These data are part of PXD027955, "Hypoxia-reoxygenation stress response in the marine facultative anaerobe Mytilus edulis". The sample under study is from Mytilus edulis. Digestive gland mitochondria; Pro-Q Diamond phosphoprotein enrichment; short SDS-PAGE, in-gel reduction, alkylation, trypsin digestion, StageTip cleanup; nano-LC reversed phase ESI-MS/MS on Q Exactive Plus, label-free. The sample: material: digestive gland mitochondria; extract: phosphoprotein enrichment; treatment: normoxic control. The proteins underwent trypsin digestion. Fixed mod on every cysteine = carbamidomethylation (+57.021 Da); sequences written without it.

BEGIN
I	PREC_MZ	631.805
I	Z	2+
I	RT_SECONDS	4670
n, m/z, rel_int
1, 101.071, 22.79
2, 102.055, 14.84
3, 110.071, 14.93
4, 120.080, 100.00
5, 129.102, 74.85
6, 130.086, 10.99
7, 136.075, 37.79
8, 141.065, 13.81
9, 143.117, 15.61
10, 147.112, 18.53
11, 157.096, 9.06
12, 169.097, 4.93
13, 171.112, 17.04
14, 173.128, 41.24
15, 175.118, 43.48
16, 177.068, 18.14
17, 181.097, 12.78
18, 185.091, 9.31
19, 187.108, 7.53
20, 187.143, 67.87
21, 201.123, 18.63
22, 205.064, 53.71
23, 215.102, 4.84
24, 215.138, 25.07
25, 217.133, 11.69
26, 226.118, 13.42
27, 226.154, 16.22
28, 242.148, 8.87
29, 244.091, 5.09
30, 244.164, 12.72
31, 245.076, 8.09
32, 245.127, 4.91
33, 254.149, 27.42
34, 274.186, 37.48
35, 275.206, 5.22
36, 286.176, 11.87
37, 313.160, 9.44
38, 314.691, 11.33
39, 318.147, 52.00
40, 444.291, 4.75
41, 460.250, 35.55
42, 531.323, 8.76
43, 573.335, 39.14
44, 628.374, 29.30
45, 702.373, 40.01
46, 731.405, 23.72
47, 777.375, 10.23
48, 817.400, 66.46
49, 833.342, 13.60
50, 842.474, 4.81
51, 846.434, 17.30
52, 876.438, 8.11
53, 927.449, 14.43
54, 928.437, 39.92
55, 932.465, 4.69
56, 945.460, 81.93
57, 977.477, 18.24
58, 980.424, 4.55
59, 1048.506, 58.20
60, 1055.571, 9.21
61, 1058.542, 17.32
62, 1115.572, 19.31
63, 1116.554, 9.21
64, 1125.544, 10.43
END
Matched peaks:
  175.12 y1 +R
  274.19 y2 +V
  460.25 y4 +GE
  573.34 y5 +L
  702.37 y6 +E
  817.40 y7 +D
  945.46 y8 +Q
  1058.54 y9 +L
  1115.57 y10 +G
  205.06 b2 +M[Oxidation]G
  318.15 b3 +L
  927.45 y8-H2O
  928.44 y8-NH3
  141.07 b2-CH4SO
  254.15 b3-CH4SO
  177.07 a2
  101.07 immonium Q
  102.06 immonium E
Proposed sequence: M[Oxidation]GLQDELGEVR, probability 0.99
Calculated monoisotopic mass: 1261.5973 Da | Backbone bonds with an ion: 9 of 10